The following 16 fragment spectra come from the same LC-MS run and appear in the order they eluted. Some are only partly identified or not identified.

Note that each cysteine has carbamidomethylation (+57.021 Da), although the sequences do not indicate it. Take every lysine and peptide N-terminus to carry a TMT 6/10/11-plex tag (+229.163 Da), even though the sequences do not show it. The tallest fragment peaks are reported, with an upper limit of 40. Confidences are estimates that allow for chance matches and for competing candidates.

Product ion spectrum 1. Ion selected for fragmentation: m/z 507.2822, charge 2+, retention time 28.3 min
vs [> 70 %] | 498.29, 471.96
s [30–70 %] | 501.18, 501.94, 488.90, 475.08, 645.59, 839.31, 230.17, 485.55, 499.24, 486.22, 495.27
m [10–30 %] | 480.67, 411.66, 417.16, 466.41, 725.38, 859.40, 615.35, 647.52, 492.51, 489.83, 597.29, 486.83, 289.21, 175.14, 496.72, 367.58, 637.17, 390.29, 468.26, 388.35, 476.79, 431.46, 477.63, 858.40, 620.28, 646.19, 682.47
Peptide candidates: no confident match

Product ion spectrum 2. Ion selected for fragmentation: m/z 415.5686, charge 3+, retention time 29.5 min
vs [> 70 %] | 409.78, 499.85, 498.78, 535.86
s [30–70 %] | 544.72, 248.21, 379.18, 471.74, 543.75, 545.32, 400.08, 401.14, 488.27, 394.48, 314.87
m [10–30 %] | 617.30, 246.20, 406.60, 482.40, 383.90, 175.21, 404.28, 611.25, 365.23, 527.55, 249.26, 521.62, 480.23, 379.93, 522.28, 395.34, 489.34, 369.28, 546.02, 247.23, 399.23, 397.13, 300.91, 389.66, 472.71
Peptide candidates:
#1 RLEEANQR: 65%
#2 something else: 35%
Fragment annotation:
175.21	y1
314.87	b3 2+
379.18	b4 2+
399.23	y3-H2O
409.78	precursor-H2O 3+
471.74	b6 2+
482.40	b2-NH3
488.27	y4
489.34	y4 13C
535.86	b7 2+
617.30	y5

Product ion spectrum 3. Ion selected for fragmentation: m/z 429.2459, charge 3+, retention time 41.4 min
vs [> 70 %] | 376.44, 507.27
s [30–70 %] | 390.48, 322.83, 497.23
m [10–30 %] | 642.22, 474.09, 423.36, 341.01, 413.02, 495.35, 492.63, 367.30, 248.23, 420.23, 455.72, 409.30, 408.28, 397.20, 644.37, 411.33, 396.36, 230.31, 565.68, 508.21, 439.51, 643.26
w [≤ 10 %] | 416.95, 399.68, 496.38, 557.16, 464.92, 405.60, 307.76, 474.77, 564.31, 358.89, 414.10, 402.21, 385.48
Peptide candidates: no reliable match

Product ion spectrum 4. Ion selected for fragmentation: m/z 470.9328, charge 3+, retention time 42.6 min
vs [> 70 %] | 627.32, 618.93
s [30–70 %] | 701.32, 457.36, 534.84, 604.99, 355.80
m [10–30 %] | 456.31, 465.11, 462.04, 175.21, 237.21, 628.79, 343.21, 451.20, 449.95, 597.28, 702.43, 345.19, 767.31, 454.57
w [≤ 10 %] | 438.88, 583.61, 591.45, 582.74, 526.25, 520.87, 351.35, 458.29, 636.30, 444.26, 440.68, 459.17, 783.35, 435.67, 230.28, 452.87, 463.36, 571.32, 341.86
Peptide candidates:
#1 INPRPTCPAR: 90%
Modified residues: only the fixed ones
Molecular formula: C57[13C]4H104N19[15N]O16S
Matched intensity: 47%
Cleavages seen: 4 of 9
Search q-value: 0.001
Fragment annotation:
175.21	y1
343.21	y3 or b1
351.35	y6 2+
355.80	b4 2+
457.36	b2
458.29	b2 13C
465.11	precursor-H2O 3+
534.84	y9 2+ or b7 2+
583.61	b8 2+
618.93	b9 2+
701.32	y6
702.43	y6 13C

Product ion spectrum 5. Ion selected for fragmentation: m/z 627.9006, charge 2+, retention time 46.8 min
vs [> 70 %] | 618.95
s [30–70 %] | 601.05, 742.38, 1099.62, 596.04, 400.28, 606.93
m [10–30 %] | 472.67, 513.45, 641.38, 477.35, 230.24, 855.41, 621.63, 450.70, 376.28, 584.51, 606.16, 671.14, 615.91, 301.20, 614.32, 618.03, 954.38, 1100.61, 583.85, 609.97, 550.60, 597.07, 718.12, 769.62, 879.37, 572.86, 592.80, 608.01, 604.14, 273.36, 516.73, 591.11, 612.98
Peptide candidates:
#1 AVIAHASK: 70%
#2 something else: 30%
Fragment annotation:
273.36	a1
301.20	b1
376.28	y1
400.28	b2
513.45	b3
584.51	b4
618.95	precursor-H2O 2+
742.38	y5
855.41	y6
879.37	b7
954.38	y7

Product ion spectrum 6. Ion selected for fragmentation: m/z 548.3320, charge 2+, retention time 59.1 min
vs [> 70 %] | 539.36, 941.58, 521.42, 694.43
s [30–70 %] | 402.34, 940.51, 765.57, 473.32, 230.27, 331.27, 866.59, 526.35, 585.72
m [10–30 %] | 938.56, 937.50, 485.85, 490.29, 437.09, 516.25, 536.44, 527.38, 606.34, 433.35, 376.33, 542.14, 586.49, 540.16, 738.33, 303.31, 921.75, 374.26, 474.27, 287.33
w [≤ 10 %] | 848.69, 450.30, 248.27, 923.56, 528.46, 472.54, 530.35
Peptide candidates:
#1 TAFGGGK: 70%
#2 something else: 30%
Fragment annotation:
303.31	a1
331.27	b1
374.26	a2
376.33	y1
402.34	b2
433.35	y2
472.54	y3-H2O
473.32	y3-NH3
474.27	y3-NH3 13C
490.29	y3
521.42	a3
530.35	y4-NH3
539.36	precursor-H2O 2+
606.34	b4
694.43	y5
765.57	y6

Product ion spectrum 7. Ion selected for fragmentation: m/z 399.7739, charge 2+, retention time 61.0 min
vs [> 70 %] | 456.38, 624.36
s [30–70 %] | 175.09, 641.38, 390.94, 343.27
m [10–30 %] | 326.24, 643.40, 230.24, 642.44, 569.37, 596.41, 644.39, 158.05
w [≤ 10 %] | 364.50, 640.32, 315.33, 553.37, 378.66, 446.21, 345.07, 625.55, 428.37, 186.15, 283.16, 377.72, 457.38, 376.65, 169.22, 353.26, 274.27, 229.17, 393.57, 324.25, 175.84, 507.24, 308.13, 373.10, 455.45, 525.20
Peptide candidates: unassigned

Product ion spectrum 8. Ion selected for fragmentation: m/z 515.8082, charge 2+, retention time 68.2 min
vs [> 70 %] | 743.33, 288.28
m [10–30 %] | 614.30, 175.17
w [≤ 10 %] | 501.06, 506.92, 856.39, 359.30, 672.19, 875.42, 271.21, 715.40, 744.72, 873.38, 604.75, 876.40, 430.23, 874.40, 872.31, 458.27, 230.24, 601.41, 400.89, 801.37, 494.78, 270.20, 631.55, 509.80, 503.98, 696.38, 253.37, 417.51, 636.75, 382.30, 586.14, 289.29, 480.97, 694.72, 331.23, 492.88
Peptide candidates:
#1 EAALEIR: 90%
Modified residues: only the fixed ones
Molecular formula: C42[13C]4H80N11[15N]O14
Matched intensity: 79%
Cleavages seen: 6 of 6
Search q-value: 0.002
Fragment annotation:
175.17	y1
271.21	y2-NH3
288.28	y2
359.30	b1
430.23	b2
501.06	b3
506.92	precursor-H2O 2+
601.41	y5
614.30	b4
672.19	y6
715.40	a5
743.33	b5
856.39	b6

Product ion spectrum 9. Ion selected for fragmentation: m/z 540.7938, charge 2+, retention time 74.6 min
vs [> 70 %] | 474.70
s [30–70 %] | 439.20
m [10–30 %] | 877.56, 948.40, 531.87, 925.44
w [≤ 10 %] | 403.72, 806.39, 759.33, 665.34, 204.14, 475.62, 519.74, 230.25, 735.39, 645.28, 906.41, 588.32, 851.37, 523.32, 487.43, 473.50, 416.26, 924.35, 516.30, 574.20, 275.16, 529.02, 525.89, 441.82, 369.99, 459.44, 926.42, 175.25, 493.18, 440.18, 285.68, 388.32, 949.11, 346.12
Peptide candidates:
#1 WASANFR: 85%
#2 something else: 15%
Modified residues: only the fixed ones
Molecular formula: C47[13C]4H74N13[15N]O12
Matched intensity: 11%
Cleavages seen: 5 of 6
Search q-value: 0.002
Fragment annotation:
416.26	b1
531.87	precursor-H2O 2+
574.20	b3
645.28	b4
665.34	y6
759.33	b5
906.41	b6

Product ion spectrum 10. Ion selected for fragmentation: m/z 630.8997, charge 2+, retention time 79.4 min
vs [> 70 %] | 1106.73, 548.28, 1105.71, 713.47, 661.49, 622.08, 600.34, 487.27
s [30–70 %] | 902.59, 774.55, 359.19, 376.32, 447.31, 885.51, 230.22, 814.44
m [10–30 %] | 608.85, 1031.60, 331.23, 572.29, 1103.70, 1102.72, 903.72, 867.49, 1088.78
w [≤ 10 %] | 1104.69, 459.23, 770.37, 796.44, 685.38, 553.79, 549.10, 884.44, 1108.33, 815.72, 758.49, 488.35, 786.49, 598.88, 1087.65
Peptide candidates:
#1 EQLLTAK: 98%
Modified residues: only the fixed ones
Molecular formula: C51[13C]8H103N11[15N]2O16
Matched intensity: 71%
Cleavages seen: 6 of 6
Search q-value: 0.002
Fragment annotation:
331.23	a1
359.19	b1
376.32	y1
447.31	y2
459.23	a2
487.27	b2
488.35	b2 13C
548.28	y3
549.10	y3 13C
572.29	a3
600.34	b3
622.08	precursor-H2O 2+
661.49	y4
685.38	a4
713.47	b4
774.55	y5
786.49	a5
796.44	b5-H2O
814.44	b5
867.49	b6-H2O
884.44	y6-H2O
885.51	b6
902.59	y6
903.72	y6 13C

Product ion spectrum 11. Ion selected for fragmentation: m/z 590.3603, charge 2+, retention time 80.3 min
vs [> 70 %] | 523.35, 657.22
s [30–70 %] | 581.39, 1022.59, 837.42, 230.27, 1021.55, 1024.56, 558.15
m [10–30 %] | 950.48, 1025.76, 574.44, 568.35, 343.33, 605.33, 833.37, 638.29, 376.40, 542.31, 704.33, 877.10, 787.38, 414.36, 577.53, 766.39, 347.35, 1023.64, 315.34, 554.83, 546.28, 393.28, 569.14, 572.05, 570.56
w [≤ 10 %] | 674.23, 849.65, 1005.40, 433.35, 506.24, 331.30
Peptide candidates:
#1 LAAGDFK: 75%
#2 something else: 25%
Fragment annotation:
315.34	a1
343.33	b1
414.36	b2
506.24	y2-NH3
523.35	y2
542.31	b4
581.39	precursor-H2O 2+
638.29	y3
657.22	b5
766.39	y5
837.42	y6

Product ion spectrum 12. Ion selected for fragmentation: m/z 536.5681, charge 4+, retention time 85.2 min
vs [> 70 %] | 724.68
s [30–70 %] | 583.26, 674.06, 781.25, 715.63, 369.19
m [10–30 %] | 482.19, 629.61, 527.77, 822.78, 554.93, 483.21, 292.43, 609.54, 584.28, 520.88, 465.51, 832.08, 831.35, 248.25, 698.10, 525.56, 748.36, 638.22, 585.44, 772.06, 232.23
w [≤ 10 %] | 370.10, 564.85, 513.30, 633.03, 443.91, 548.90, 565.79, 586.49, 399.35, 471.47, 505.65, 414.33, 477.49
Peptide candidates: no peptide assigned

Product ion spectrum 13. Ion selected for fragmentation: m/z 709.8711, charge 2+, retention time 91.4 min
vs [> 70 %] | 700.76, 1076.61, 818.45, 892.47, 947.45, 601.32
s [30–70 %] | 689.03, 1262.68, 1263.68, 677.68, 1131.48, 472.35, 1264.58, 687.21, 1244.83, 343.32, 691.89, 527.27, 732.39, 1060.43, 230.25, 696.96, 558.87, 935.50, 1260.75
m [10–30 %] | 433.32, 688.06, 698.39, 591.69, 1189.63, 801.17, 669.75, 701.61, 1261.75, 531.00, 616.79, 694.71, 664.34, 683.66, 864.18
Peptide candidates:
#1 LEEMCPAAIR: 99%
Modified residues: only the fixed ones
Molecular formula: C57[13C]4H104N15[15N]O18S2
Matched intensity: 50%
Cleavages seen: 8 of 9
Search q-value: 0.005
Fragment annotation:
343.32	b1
472.35	b2
527.27	y5
601.32	b3
687.21	y6
700.76	precursor-H2O 2+
732.39	b4
818.45	y7
892.47	b5
947.45	y8
1060.43	b7
1076.61	y9
1131.48	b8
1244.83	b9

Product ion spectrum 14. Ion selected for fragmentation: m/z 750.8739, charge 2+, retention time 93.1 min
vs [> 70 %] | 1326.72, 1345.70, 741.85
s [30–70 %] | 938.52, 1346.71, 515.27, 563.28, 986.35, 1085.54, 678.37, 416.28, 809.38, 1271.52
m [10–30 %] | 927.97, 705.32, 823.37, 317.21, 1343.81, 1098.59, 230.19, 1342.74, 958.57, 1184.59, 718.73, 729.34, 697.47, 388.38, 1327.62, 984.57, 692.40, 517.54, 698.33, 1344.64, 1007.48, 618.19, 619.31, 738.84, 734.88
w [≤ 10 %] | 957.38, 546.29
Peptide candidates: none found

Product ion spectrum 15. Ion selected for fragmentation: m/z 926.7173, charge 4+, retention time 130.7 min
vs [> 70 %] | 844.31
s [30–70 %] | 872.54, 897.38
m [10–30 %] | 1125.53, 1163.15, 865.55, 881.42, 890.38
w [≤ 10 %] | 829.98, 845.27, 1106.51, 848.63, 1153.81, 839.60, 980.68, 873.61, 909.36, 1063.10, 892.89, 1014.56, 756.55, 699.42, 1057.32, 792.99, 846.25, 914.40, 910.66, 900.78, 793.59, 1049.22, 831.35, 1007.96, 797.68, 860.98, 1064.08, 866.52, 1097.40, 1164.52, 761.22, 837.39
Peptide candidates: no peptide assigned

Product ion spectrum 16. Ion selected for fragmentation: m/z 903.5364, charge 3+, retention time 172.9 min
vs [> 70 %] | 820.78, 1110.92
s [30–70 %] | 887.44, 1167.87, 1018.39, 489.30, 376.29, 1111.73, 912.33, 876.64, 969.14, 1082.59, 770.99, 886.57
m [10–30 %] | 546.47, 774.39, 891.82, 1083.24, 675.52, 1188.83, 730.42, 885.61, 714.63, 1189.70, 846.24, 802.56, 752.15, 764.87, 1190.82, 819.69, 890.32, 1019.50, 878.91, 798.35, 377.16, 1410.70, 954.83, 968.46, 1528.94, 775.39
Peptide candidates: no confident match

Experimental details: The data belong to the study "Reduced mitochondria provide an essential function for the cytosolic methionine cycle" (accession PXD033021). In terms of species, the sample is from Paratrimastix pyriformis. Sample conditions: material: cells; tmt channels: differential centrifugation subcellular fractions (LOPIT). The enzyme used for digestion was trypsin. The spectra come from Orbitrap Fusion, and fragmentation was by CID. Fragments were measured at unit resolution, so match them within 0.5 m/z.